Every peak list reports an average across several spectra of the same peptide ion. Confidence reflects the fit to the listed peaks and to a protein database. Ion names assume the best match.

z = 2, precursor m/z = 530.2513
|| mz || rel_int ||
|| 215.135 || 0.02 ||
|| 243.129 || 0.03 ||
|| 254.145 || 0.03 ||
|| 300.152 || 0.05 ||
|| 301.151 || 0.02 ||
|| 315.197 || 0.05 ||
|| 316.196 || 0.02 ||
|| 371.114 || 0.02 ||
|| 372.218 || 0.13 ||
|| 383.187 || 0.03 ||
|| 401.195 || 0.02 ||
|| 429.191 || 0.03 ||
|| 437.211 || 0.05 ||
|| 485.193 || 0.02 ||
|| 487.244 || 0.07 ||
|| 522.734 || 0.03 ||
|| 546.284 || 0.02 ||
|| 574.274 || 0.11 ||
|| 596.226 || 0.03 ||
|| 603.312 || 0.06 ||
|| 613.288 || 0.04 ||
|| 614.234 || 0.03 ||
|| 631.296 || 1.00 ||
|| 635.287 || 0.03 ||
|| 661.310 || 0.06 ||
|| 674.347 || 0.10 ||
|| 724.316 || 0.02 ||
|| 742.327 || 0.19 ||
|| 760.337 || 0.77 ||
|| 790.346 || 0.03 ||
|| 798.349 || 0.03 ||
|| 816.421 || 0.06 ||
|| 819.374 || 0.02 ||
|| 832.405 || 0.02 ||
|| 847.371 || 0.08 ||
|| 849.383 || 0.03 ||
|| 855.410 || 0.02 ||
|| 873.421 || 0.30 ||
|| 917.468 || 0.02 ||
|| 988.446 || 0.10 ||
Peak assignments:
mz,ion
215.135,LE-28 internal
243.129,LE internal
300.152,b3
301.151,b3 13C
315.197,y3
316.196,y3 13C
372.218,y4
401.195,a4
429.191,b4
437.211,y9^2
487.244,y5
574.274,y6
613.288,y7-18
631.296,y7
742.327,y8-18
760.337,y8
855.410,y9-18
873.421,y9
988.446,y10
Best candidate: ADLEGSDGPAK
Certainty: 0.99
Alternative assignments: none in contention
Mods: none
Theoretical neutral mass: 1058.4880 Da
Intensity explained: 80%
Order taken from the database: P9-K11

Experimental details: The biological material was derived from Zea mays. Fragmentation method: CID.